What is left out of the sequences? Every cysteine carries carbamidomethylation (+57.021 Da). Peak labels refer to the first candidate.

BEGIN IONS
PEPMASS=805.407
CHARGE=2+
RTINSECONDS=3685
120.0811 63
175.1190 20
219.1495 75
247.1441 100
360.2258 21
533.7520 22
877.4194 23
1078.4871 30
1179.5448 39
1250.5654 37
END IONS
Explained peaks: imm(F) 120.0811; y1 175.1190; a2 219.1495; b2 247.1441; b3 360.2258; y8 877.4194; y10 1078.4871; y11 1179.5448; y12 1250.5654
Candidates:
- VFLATNSAWGESATR (90%)
Formula: C71H108N20O23
Theoretical neutral mass: 1608.7896 Da
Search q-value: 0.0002

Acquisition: Organism: Microbacterium sp. Recorded for this sample: strain: HG3. Enzyme: trypsin. The experiment used Q Exactive HF as its mass spectrometer.